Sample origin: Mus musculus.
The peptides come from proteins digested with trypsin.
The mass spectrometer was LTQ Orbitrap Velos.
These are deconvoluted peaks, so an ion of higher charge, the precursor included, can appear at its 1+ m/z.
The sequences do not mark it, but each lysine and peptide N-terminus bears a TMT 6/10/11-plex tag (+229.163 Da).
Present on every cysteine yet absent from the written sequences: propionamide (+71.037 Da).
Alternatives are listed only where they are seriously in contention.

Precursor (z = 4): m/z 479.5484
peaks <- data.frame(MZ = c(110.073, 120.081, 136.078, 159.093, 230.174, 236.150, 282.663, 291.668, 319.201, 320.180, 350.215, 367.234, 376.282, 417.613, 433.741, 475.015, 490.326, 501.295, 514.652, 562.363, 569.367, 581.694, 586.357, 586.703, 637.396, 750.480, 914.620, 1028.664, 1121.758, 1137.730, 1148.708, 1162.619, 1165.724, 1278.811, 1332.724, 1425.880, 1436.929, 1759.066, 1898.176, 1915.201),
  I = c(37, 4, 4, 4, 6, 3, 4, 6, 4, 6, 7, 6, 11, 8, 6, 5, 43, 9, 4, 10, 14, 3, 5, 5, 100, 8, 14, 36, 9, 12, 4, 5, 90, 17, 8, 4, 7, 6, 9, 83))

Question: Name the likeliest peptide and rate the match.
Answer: IKVDNHLFNK (0.99)

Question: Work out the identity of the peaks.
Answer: 637.396 y3; 1165.724 b6; 1915.201 precursor; 490.326 y2; 110.073 H immonium; 1028.664 b5; 1278.811 b7; 914.620 b4; 1137.730 a6; 376.282 y1; 501.295 y6 2+; 750.480 y4; 230.174 cleaved tag; 367.234 y4-NH3 2+; 120.081 F immonium; 1148.708 b6-NH3; 319.201 y3 2+; 1425.880 b8

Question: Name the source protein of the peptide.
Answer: Phosphatidylinositol 5-phosphate 4-kinase type-2 alpha (Pip4k2a, O70172), residues 72 to 81; number of other genes with the same peptide: 1.

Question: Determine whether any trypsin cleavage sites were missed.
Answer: The missed-cleavage count is 1, with no cut after K2.

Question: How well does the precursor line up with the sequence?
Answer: The calculated m/z is 479.5488, so the error is -0.8 ppm.

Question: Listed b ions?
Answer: b4, b5, b6, b7 and b8.